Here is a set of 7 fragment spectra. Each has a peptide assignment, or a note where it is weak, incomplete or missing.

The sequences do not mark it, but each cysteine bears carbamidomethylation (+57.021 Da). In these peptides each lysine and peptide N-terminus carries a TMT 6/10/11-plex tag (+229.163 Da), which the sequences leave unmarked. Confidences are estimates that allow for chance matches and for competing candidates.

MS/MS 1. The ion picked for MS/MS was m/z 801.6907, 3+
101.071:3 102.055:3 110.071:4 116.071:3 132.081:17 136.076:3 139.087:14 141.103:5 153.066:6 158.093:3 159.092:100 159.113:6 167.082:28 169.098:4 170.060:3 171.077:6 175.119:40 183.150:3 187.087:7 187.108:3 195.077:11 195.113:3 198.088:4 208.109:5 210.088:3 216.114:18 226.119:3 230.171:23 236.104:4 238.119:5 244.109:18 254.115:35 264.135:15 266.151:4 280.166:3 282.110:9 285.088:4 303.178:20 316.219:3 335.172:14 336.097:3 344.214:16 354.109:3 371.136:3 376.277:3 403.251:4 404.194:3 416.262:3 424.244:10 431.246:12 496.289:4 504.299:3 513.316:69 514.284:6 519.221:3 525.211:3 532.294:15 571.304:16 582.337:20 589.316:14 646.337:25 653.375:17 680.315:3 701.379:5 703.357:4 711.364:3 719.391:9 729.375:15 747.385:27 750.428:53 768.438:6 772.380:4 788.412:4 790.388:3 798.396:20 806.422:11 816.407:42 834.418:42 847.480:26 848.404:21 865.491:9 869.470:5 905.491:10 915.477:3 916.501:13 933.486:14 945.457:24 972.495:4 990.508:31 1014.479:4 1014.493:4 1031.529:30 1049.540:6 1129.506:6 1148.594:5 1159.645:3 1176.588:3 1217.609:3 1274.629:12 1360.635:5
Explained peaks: 101.071 imm(Q) | 141.103 int. PA-CO | 158.093 y1-NH3 | 159.092 imm(W) | 159.113 int. SV-CO | 169.098 int. PA | 175.119 y1 | 187.108 int. SV | 195.113 int. PP | 216.114 int. GW-CO | 230.171 whole tag | 244.109 int. GW | 266.151 int. PPA | 303.178 y2 | 316.219 a1 | 336.097 int. PAS(+79.97) | 344.214 b1 | 403.251 a2 | 416.262 y3 | 424.244 y8-H3PO4++ | 431.246 b2 | 496.289 y4-NH3 | 504.299 a3 | 513.316 y4 | 514.284 b3-H2O | 532.294 b3 | 571.304 b4-H2O | 582.337 y5-H3PO4 | 589.316 b4 | 646.337 b5 | 653.375 y6-H3PO4 | 680.315 y5 | 719.391 a6 | 729.375 b6-H2O | 747.385 b6 | 750.428 y7-H3PO4 | 806.422 a7 | 816.407 b7-H2O | 834.418 b7 | 847.480 y8-H3PO4 | 848.404 y7 | 905.491 a8 | 915.477 b8-H2O | 933.486 b8 | 945.457 y8 | 972.495 b9-H2O | 990.508 b9 | 1014.479 y9-H3PO4 | 1129.506 y10-H3PO4 | 1148.594 a10 | 1176.588 b10 | 1360.635 b12-H3PO4
Proposed sequence: NSTGGTSVGWDS(+79.97)PPAS(+79.97)PLQR
Certainty: firm
Other possibilities: none
Theoretical neutral mass: 2402.0508 Da
Explained intensity: 70%
Cleavages seen: 17 of 19
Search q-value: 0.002

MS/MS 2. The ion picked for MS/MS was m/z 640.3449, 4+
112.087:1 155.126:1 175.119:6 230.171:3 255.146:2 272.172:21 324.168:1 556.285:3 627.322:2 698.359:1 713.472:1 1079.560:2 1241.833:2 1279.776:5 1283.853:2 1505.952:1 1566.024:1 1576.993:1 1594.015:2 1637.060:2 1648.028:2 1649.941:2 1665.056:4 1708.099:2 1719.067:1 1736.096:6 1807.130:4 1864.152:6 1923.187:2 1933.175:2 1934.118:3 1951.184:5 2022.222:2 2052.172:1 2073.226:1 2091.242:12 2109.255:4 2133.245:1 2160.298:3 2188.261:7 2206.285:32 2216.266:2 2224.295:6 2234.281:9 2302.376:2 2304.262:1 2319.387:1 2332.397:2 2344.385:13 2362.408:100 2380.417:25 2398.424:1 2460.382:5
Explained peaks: 112.087 imm(R-NH3) | 175.119 y1 | 230.171 whole tag | 255.146 y2-NH3 | 272.172 y2 | 556.285 y6-H3PO4 | 627.322 y7-H3PO4 | 698.359 y8-H3PO4 | 713.472 b3-H3PO4 | 1079.560 y13-H3PO4 | 1283.853 b6-H3PO4 | 1594.015 b10-H3PO4 | 1649.941 y16-H3PO4 | 1665.056 b11-H3PO4 | 1736.096 b12-H3PO4 | 1807.130 b13-H3PO4 | 1864.152 b14-H3PO4 | 1951.184 b15-H3PO4 | 2022.222 b16-H3PO4
Proposed sequence: KGS(+79.97)GKRPAAAAAAGSAS(+79.97)PR
Certainty: good
Other possibilities: KGS(+79.97)GKRPAAAAAAGS(+79.97)ASPR (speculative)
Theoretical neutral mass: 2557.3500 Da
Explained intensity: 23%
Cleavages seen: 2 of 18

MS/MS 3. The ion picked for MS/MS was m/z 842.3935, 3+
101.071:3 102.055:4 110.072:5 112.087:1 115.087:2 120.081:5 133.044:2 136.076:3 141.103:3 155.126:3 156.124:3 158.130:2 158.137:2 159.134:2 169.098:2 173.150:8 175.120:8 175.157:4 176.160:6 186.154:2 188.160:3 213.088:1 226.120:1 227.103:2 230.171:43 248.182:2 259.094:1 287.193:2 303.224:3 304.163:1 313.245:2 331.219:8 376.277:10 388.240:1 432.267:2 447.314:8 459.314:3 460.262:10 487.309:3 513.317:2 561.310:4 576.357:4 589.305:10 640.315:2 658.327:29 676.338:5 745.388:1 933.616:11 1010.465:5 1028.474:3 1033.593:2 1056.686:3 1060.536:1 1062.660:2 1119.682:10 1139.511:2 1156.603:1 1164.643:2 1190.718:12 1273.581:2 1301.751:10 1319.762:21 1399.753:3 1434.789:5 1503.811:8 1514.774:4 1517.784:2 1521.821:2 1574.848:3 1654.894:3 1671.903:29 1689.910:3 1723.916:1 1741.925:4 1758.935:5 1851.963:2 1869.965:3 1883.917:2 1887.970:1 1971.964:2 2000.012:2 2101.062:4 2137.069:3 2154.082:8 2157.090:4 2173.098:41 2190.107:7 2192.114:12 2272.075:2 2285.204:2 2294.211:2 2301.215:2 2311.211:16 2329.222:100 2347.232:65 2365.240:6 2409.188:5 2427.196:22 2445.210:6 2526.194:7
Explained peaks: 102.055 imm(E) | 230.171 whole tag | 303.224 a1 | 331.219 b1 | 376.277 y1 | 432.267 a2 | 447.314 y2 | 460.262 b2 | 561.310 a3 | 576.357 y3 | 589.305 b3 | 658.327 b4-H3PO4 | 933.616 y4 | 1062.660 y5 | 1119.682 y6 | 1190.718 y7 | 1301.751 y8-H2O | 1319.762 y8 | 1434.789 y9 | 1503.811 y10-H3PO4 | 1574.848 y11-H3PO4 | 1671.903 y12-H3PO4
Proposed sequence: TEES(+79.97)PAS(+79.97)DEAGEKEAK
Certainty: firm
Other possibilities: none
Theoretical neutral mass: 2524.1592 Da
Explained intensity: 35%
Cleavages seen: 12 of 15
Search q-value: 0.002

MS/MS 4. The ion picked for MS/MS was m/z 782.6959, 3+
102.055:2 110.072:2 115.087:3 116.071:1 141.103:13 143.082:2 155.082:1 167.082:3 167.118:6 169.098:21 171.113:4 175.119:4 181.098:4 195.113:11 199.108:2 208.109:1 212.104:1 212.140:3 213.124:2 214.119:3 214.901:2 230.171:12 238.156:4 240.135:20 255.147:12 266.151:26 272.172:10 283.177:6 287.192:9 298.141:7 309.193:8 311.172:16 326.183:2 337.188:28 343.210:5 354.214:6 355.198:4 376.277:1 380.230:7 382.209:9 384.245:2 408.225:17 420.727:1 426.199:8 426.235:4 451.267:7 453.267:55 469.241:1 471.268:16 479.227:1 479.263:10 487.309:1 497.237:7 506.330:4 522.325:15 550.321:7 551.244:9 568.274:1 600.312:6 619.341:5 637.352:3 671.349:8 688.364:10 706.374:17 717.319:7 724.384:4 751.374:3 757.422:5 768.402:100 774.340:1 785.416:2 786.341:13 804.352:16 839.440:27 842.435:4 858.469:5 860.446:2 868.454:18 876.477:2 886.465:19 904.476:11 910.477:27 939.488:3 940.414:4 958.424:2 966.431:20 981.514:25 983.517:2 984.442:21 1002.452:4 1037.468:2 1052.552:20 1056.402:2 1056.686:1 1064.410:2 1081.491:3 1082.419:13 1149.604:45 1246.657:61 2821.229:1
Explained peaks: 102.055 imm(E) | 115.087 int. AA-CO | 141.103 int. PA-CO | 143.082 int. AA | 167.118 int. PP-CO | 169.098 int. PA | 171.113 int. PT-CO | 175.119 y1 | 181.098 int. PT-H2O | 195.113 int. PP | 199.108 int. PT | 214.119 int. AAA | 230.171 whole tag | 240.135 int. PAA | 255.147 y2-NH3 | 266.151 int. PPA | 272.172 y2 | 287.192 b1 | 298.141 int. PAE | 311.172 int. PAAA | 326.183 y3-NH3 | 337.188 int. PPAA | 343.210 y3 | 382.209 int. PAAAA | 384.245 b2 | 408.225 int. PPAAA | 426.199 int. PAEQ | 453.267 b3-H3PO4 | 471.268 y4 | 479.263 int. PPAAAA | 497.237 int. PAEQA | 550.321 b4-H3PO4 | 551.244 b3 | 600.312 y5 | 637.352 b5-H3PO4 | 671.349 y6 | 717.319 b5-H2O | 751.374 y7-NH3 | 768.402 y7 | 804.352 b6-H3PO4 | 839.440 y8 | 910.477 y9 | 981.514 y10 | 1002.452 b8-H3PO4 | 1052.552 y11 | 1082.419 b8-H2O | 1149.604 y12 | 1246.657 y13
Proposed sequence: GPS(+79.97)PSS(+79.97)PTPPAAAAPAEQAPR
Certainty: fair
Other possibilities: GPS(+79.97)PSSPT(+79.97)PPAAAAPAEQAPR (speculative)

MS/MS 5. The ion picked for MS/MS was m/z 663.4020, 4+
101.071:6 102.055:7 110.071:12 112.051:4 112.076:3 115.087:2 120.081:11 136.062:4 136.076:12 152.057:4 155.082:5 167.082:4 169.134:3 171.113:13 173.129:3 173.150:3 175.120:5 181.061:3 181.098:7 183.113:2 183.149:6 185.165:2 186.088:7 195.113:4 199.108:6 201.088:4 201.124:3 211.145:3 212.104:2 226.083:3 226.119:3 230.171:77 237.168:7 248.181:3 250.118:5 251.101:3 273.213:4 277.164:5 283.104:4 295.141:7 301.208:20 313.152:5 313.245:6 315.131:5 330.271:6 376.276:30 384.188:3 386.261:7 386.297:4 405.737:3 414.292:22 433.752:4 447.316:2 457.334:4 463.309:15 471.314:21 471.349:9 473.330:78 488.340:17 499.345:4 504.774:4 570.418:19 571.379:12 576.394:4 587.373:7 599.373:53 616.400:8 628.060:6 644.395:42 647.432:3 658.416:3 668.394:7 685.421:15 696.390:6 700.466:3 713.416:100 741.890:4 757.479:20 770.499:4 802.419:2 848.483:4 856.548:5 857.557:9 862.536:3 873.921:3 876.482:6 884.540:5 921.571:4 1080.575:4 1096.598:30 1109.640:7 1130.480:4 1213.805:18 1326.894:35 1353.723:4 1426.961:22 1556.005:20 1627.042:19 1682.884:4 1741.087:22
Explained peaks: 101.071 imm(Q) | 102.055 imm(E) | 171.113 int. LG | 181.098 int. PT-H2O | 186.088 int. GQ | 199.108 int. PT | 201.088 int. AE | 212.104 int. NP | 230.171 whole tag | 237.168 y2++ | 273.213 a1 | 295.141 int. NPT-H2O | 301.208 b1 | 313.152 int. NPT | 315.131 int. NAE | 376.276 y1 | 384.188 int. PTNA | 386.297 a2 | 414.292 b2 | 457.334 int. KV | 471.314 b3 | 471.349 int. LK | 473.330 y2 | 570.418 int. VLK | 571.379 a4 | 587.373 y3 | 599.373 b4 | 644.395 y4 | 685.421 a5 | 696.390 b5-NH3 | 713.416 b5 | 757.479 y5 | 856.548 y6 | 1096.598 b9 | 1213.805 y7 | 1326.894 y8
Proposed sequence: ALGQNPTNAEVLKVLGNPK
Certainty: firm
Other possibilities: none
Theoretical neutral mass: 2649.5786 Da
Explained intensity: 66%
Cleavages seen: 14 of 18
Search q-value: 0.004

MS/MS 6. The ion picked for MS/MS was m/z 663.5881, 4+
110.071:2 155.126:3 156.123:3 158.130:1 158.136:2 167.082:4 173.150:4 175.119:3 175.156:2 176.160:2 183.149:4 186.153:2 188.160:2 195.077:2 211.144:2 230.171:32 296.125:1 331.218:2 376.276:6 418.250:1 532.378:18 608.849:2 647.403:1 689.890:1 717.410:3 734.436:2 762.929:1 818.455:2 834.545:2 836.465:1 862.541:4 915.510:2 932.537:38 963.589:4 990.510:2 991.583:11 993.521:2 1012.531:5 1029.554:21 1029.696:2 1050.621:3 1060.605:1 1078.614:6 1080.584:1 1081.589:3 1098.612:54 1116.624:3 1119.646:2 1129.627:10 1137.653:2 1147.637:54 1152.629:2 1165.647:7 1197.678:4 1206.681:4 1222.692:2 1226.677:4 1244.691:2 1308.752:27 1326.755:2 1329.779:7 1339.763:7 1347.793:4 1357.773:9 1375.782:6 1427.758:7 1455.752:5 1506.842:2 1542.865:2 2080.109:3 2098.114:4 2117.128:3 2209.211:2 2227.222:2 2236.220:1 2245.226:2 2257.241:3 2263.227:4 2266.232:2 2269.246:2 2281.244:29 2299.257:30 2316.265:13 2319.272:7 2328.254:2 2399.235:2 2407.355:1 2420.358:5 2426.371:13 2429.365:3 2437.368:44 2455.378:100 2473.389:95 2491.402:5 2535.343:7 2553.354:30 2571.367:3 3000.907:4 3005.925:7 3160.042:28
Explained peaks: 230.171 whole tag | 331.218 b1 | 376.276 y1 | 418.250 b2 | 532.378 y2 | 647.403 y3 | 717.410 y4-NH3 | 734.436 y4 | 818.455 y5-NH3 | 834.545 a4 | 862.541 b4 | 915.510 y6-NH3 | 932.537 y6 | 963.589 a5 | 991.583 b5 | 1050.621 a6 | 1060.605 b6-H2O | 1078.614 b6 | 1098.612 y8-H3PO4 | 1147.637 b7-H3PO4 | 1244.691 b8-H3PO4 | 1308.752 y10-H3PO4 | 1357.773 b9-H3PO4 | 1427.758 a9 | 1455.752 b9
Proposed sequence: TSSKESS(+79.97)PIPS(+79.97)PTSDRK
Certainty: firm
Other possibilities: none
Theoretical neutral mass: 2650.3225 Da
Explained intensity: 33%
Cleavages seen: 11 of 16

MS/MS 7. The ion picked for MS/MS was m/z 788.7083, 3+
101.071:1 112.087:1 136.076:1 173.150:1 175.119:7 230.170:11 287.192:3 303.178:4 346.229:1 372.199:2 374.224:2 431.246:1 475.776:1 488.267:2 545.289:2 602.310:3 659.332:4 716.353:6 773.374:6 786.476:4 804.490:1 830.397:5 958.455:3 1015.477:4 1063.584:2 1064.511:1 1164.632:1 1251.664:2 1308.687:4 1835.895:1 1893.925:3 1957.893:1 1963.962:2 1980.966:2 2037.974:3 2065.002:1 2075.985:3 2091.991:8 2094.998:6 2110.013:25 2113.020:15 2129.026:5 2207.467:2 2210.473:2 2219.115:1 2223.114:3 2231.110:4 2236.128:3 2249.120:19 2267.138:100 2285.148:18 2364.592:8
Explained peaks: 101.071 imm(Q) | 112.087 imm(R-NH3) | 136.076 imm(Y) | 175.119 y1 | 230.170 whole tag | 287.192 b1 | 303.178 y2 | 346.229 a2 | 372.199 y3-H3PO4 | 374.224 b2 | 431.246 b3 | 488.267 b4 | 545.289 b5 | 602.310 b6 | 659.332 b7 | 716.353 b8 | 773.374 b9 | 786.476 y5-H3PO4 | 830.397 b10 | 958.455 b11 | 1015.477 b12 | 1063.584 y7-H3PO4 | 1164.632 y8-H3PO4 | 1251.664 y9-H3PO4 | 1308.687 y10-H3PO4 | 1835.895 y18-H3PO4 | 1963.962 b19-H3PO4
Proposed sequence: GSGGGGGGGGQGSTNYGKS(+79.97)QR
Certainty: good
Other possibilities: GSGGGGGGGGQGST(+79.97)NYGKSQR (speculative)
Theoretical neutral mass: 2363.1021 Da
Explained intensity: 26%
Cleavages seen: 14 of 20

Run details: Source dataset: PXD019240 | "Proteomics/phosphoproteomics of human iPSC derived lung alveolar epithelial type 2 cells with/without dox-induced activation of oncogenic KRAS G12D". Sample species: Homo sapiens. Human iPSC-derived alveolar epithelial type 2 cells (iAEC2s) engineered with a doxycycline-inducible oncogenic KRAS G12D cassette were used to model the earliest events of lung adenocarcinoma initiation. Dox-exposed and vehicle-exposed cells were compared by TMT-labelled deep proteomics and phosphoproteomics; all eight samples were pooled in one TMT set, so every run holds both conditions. For digestion, trypsin was used. Instrument used: Q Exactive HF-X. Multiply charged fragments may be listed at their singly charged m/z, since the data were charge-deconvoluted.